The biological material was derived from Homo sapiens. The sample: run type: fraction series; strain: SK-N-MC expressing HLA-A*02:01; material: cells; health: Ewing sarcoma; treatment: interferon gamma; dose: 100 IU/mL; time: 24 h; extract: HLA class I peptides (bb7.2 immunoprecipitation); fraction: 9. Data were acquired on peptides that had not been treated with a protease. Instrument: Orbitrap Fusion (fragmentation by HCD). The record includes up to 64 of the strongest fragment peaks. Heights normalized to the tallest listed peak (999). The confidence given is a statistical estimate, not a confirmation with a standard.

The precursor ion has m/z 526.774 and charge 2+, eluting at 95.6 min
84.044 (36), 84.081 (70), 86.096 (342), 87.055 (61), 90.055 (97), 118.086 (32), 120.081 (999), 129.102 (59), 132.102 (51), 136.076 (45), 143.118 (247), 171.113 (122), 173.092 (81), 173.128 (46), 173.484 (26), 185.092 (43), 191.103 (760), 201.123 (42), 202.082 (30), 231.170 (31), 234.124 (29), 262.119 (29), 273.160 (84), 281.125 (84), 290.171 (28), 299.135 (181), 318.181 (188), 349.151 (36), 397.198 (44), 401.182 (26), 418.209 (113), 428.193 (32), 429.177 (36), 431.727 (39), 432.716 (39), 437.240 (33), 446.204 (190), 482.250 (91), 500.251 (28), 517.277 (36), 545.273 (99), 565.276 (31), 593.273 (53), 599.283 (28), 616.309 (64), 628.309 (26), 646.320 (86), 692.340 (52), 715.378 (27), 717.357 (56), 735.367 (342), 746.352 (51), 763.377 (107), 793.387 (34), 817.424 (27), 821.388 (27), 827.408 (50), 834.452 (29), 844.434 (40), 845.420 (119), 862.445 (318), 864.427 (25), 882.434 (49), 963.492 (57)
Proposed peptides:
1. GLFPSNFVTA (near certain, 99%)
Elemental formula: C50H73N11O14; Calculated mass: 1051.5338 Da; Share of listed intensity explained: 80%; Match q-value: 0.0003; Organism: Homo sapiens; Stretches of unproven order: G1-L2, P4-N6
Explained peaks: 86.10: imm(L/I), 87.06: imm(N), 90.06: y1, 120.08: imm(F), 143.12: a2, 171.11: b2, 173.09: y2-H2O, 173.13: VT-CO internal, 185.09: PS internal, 191.10: y2, 201.12: VT internal, 202.08: SN internal, 234.12: NF-CO internal, 262.12: NF internal, 281.13: PSN-H2O internal, 290.17: y3, 299.14: PSN internal, 318.18: b3, 349.15: SNF internal, 437.24: y4, 446.20: FPSN internal, 545.27: PSNFV internal, 599.28: b6-NH3, 616.31: b6, 646.32: PSNFVT internal, 717.36: y7-H2O, 735.37: y7, 746.35: b7-NH3, 763.38: b7, 834.45: a8, 844.43: b8-H2O, 845.42: b8-NH3, 862.45: b8, 864.43: y8-H2O, 882.43: y8, 963.49: b9